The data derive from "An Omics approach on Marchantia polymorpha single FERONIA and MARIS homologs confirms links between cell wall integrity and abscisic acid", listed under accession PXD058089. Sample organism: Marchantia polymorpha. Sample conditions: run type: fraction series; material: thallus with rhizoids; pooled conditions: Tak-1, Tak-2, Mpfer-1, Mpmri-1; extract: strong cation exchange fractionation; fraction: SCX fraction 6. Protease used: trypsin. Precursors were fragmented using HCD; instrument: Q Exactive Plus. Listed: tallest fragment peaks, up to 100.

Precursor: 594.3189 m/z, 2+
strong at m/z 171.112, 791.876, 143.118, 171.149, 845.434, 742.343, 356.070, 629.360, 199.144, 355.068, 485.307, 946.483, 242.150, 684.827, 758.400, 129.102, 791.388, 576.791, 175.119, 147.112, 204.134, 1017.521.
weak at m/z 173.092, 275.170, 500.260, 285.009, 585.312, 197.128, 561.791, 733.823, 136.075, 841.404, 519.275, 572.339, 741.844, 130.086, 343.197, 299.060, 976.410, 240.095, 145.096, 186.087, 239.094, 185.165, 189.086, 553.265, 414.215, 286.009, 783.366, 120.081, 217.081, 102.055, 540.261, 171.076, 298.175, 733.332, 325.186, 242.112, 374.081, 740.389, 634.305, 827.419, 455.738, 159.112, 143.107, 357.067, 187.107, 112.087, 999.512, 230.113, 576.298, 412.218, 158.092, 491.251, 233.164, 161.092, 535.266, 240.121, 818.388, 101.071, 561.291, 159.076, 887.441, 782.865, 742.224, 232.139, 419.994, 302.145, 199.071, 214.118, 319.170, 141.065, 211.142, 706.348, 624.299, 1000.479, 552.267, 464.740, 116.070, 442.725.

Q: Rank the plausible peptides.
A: GLATSEGSPLAGK
Match confidence: confident, 99%
Other possibilities: none close

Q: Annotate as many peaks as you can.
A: 102.055 E immonium, 129.102 y(1)-H2O, 130.086 y(1)-NH3, 143.118 a(2), 147.112 y(1), 171.112 b(2), 187.107 y(2)-NH3, 204.134 y(2), 242.112 int(GSP), 242.150 b(3), 275.170 y(3), 298.175 int(SPL), 325.186 b(4)-H2O, 343.197 b(4), 412.218 b(5)-H2O, 414.215 y(9)-H2O++, 464.740 y(10)-H2O++, 485.307 y(5), 500.260 y(11)-H2O++, 572.339 y(6), 585.312 precursor-H2O++, 629.360 y(7), 740.389 y(8)-H2O, 758.400 y(8), 827.419 y(9)-H2O, 845.434 y(9), 946.483 y(10), 999.512 y(11)-H2O, 1017.521 y(11)

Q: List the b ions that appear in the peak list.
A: b2, b3 and b4.

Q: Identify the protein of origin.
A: Uncharacterized protein (AXG93_2891s1380, A0A176WNE9), residues 350 to 362 (not unique: other genes encoding it, 1).